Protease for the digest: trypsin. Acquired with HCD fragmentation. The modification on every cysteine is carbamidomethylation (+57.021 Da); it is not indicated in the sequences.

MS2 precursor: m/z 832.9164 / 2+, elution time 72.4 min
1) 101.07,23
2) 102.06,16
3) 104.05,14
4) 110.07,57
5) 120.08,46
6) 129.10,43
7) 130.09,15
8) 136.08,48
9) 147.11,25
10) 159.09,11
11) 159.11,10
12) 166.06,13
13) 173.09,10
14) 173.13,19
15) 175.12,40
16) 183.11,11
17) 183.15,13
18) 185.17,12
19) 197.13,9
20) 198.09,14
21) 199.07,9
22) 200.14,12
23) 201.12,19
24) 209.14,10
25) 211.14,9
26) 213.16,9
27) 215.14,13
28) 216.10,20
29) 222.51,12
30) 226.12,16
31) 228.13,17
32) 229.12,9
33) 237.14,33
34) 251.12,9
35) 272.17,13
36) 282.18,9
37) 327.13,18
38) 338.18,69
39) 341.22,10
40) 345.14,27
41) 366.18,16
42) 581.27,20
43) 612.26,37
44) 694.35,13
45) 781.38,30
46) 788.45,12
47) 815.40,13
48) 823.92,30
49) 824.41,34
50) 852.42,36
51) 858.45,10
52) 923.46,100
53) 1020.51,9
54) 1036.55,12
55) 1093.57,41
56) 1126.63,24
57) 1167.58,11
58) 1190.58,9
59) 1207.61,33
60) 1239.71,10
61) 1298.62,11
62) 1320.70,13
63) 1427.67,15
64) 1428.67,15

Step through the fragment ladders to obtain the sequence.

The neutral mass is 1663.818 Da for the 2+ precursor at m/z 832.9164.

y series read C-terminus first; origin at water plus a proton (19.018):
y1 175.12: +156.10 = R
y2 338.18: +163.06 = Y
y ion 581.27: +243.09 = a gap that could be D + Q, or E + N, or G + W
y ion 694.35: +113.08 = L/I
y ion 781.38: +87.03 = S
y ion 852.42: +71.04 = A
y ion 923.46: +71.04 = A
y ion 1036.55: +113.09 = L/I
y ion 1093.57: +57.02 = G
y ion 1207.61: +114.04 = N
y ion 1320.70: +113.09 = L/I
What is left from the last y ion to MH+: 344.13 = an unassigned stretch

Here is the b series, read from the N-terminus and starting from a proton (1.007):
b2 216.10: +215.09 = a gap that could be N + T, or Q + S
b3 345.14: +129.04 = E

Partial sequence: (215.09 Da)ELNGLAASL(243.09 Da)YR. Mass does not tell L from I, so L stands for either.

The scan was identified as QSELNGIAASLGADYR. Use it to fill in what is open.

QS accounts for the 215.09 gap (calc. 215.091).
GAD accounts for the 243.09 gap (calc. 243.086).
Its calculated mass is 1663.817 Da, and the precursor gives 1663.818.

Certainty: near certain, 99%
Assignments: 101.07 -> a1, 102.06 -> imm. E, 136.08 -> imm. Y, 173.13 -> internal SL-CO, 175.12 -> y1, 183.11 -> internal SL-H2O, 198.09 -> b2-H2O, 199.07 -> b2-NH3, 200.14 -> internal LN-CO, 201.12 -> internal SL, 216.10 -> b2, 228.13 -> internal LN, 327.13 -> b3-H2O, 338.18 -> y2, 345.14 -> b3, 581.27 -> y5, 612.26 -> b6-NH3, 694.35 -> y6, 781.38 -> y7, 823.92 -> precursor-H2O++, 824.41 -> precursor-NH3++, 852.42 -> y8, 923.46 -> y9, 1036.55 -> y10, 1093.57 -> y11, 1190.58 -> y12-NH3, 1207.61 -> y12, 1320.70 -> y13